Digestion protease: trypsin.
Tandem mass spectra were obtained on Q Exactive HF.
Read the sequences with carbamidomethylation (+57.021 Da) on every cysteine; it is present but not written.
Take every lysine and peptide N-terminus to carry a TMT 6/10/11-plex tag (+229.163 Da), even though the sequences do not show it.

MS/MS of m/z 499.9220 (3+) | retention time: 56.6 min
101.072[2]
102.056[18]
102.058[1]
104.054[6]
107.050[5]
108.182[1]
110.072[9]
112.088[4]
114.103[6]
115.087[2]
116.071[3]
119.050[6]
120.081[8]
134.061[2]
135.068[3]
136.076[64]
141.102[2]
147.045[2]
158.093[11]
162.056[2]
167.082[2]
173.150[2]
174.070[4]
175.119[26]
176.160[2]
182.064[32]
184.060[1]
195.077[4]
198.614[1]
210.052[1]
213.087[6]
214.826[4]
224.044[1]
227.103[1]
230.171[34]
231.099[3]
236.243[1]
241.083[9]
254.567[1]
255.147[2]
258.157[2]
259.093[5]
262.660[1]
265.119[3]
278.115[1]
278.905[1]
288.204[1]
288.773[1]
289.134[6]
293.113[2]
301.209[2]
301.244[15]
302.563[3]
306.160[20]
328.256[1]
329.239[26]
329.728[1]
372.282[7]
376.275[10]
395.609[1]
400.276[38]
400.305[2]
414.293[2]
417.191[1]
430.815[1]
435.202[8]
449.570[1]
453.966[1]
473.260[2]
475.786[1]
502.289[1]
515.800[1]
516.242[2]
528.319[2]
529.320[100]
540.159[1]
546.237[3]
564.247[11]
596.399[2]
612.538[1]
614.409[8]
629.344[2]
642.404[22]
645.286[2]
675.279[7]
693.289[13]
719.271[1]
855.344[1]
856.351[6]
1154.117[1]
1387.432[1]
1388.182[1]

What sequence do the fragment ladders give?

The precursor is at m/z 499.9220, its charge is 3+, and its neutral mass is 1496.744 Da.

y-ion series, C-terminus onward, starting at 19.018 (water plus a proton):
y1 175.119: +156.101 = R
y2 306.160: +131.041 = M
y3 435.202: +129.042 = E
y4 564.247: +129.045 = E
y5 693.289: +129.042 = E
y6 856.351: +163.062 = Y
How far from the last y ion to MH+? 641.40 = an unresolved gap

b series | from N-terminus | start H+ (1.007):
b1 329.239: +328.232 = V with the terminal +229.16
b2 400.276: +71.037 = A
b3 529.320: +129.044 = E
b4 642.404: +113.084 = L/I

Peptide: VAELYEEEMR | calculated mass: 1496.738 Da. The mass differences alone cannot distinguish L from I.

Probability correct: 0.99
Peaks accounted for: 102.056 [imm. E]; 104.054 [imm. M]; 112.088 [imm. R-NH3]; 136.076 [imm. Y]; 158.093 [y1-NH3]; 175.119 [y1]; 230.171 [whole tag]; 231.099 [int(EE-CO)]; 241.083 [int(EE-H2O)]; 259.093 [int(EE)]; 265.119 [int(YE-CO)]; 289.134 [y2-NH3]; 293.113 [int(YE)]; 301.244 [a1]; 306.160 [y2]; 329.239 [b1]; 372.282 [a2]; 400.276 [b2]; 417.191 [y3-H2O]; 435.202 [y3]; 529.320 [b3]; 546.237 [y4-H2O]; 564.247 [y4]; 614.409 [a4]; 642.404 [b4]; 675.279 [y5-H2O]; 693.289 [y5]; 856.351 [y6]